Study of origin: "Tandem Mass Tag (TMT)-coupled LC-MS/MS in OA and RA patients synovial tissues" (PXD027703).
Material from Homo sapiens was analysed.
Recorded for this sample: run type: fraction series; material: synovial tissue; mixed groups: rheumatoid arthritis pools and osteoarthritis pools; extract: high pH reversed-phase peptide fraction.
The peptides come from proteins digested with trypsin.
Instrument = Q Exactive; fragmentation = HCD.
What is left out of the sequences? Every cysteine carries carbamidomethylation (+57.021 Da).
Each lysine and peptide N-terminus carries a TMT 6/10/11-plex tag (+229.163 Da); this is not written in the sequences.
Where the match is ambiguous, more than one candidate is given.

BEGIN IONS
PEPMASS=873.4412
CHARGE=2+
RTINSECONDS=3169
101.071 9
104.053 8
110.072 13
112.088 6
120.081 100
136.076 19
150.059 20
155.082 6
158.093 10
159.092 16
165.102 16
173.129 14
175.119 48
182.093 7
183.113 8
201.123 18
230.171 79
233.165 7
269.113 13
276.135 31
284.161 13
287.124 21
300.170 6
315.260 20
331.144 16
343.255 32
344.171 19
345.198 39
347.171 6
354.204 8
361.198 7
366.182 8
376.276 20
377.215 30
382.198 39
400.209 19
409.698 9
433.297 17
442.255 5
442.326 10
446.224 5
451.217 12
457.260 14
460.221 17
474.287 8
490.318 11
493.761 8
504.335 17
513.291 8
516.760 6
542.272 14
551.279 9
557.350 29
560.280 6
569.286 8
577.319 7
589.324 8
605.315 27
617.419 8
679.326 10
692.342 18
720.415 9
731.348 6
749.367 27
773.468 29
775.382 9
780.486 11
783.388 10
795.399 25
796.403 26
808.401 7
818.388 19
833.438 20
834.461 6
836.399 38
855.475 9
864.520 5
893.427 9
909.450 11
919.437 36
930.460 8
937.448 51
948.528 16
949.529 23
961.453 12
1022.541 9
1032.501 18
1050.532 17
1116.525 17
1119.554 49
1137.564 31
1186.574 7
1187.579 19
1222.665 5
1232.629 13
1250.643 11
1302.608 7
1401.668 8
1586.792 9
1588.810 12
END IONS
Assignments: 150.059 [y1 +M], 1401.668 [y13], 345.198 [b1 +D], 442.255 [b2 +P], 605.315 [b3 +Y], 692.342 [b4 +S], 749.367 [b5 +G], 836.399 [b6 +S], 937.448 [b7 +T], 1050.532 [b8 +I], 1137.564 [b9 +S], 1250.643 [b10 +L], 331.144 [y3-H2O], 818.388 [b6-H2O], 919.437 [b7-H2O], 1119.554 [b9-H2O], 1232.629 [b10-H2O], 577.319 [a3], 808.401 [a6], 909.450 [a7], 1022.541 [a8], 347.171 [internal FQA], 101.071 [Q immonium], 104.053 [M immonium], 120.081 [F immonium], 136.076 [Y immonium], 230.171 [tag ion]
Candidate: DPYSGSTISLFQAM
Assignment confidence: near certain, 99%
Modifications: only the fixed ones
Elemental formula: C75[13C]4H121N16[15N]O25S
Theoretical neutral mass: 1744.8545 Da
Precursor mass error: +7.7 ppm
Explained intensity: 40%
Bond coverage: 11 of 13
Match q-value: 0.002
From protein: Plectin (PLEC, Q15149)
Taxon: Homo sapiens
Neutral mass: 1744.868 Da